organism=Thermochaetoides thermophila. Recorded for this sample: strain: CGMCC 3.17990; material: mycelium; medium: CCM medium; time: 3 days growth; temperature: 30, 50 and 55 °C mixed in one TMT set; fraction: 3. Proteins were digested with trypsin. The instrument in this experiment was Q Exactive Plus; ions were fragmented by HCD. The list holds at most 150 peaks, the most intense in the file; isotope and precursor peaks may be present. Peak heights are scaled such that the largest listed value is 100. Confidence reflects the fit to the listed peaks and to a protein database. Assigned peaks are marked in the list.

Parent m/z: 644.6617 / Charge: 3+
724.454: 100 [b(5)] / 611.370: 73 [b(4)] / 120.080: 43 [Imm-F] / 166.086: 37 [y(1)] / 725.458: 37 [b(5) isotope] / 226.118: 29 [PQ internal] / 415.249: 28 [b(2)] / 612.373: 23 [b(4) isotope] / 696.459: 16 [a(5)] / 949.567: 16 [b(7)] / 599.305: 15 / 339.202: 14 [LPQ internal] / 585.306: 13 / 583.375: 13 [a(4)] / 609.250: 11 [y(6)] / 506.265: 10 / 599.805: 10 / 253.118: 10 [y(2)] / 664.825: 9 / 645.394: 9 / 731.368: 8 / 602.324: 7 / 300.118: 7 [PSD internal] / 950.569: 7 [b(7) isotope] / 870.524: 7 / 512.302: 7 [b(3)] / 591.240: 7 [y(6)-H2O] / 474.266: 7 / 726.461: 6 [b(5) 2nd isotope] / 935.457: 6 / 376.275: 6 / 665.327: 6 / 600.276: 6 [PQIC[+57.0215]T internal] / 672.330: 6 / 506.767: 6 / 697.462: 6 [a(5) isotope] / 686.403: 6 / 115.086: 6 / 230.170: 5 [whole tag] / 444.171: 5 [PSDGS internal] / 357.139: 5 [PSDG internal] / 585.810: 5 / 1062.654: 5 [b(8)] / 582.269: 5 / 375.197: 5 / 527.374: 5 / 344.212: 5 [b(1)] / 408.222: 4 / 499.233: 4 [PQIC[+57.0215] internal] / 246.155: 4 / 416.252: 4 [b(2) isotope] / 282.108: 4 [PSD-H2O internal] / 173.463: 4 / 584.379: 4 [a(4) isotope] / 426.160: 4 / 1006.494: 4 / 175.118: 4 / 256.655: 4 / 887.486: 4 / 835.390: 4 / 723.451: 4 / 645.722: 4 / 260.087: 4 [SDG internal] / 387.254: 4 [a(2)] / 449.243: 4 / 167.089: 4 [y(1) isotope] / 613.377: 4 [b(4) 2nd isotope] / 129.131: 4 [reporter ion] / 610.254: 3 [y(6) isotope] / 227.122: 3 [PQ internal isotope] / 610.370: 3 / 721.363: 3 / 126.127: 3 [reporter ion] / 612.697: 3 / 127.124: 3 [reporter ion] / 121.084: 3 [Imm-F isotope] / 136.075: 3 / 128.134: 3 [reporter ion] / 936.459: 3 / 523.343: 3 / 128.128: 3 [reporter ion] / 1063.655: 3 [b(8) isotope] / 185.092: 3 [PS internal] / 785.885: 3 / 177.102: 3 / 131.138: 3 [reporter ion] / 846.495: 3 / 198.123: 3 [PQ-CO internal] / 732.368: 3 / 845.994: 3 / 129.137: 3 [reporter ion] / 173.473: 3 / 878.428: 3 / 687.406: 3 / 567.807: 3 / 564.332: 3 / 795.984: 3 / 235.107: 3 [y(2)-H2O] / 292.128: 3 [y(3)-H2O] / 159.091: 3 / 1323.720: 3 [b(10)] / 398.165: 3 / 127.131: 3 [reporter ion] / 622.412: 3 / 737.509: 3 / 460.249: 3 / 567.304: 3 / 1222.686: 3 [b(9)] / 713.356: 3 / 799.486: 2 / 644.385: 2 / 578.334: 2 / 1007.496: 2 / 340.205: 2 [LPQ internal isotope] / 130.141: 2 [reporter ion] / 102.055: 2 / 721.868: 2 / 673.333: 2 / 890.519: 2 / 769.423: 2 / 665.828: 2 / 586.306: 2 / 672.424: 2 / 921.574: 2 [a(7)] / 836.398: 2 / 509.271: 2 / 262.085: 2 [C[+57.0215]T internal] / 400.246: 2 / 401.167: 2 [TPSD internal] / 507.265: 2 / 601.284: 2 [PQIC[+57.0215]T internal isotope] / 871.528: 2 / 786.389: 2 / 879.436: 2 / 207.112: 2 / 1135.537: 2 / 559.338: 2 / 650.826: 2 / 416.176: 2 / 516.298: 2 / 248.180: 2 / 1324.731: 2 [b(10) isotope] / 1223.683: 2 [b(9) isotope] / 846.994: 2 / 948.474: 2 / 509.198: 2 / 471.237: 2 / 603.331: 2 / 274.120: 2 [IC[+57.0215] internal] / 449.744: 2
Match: [+229.1629]-NAPVLPQIC[+57.0215]TPSDGSF (almost certain)
PTMs: a TMT 6/10/11-plex tag on the N-terminus and carbamidomethylation on C9; Explained intensity: 65%; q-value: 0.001; Species: Chaetomium thermophilum; Neutral mass: 1930.963 Da; Cleavage: one end was not made by the enzyme; Order not shown by the fragments: P6-Q7, P11-G14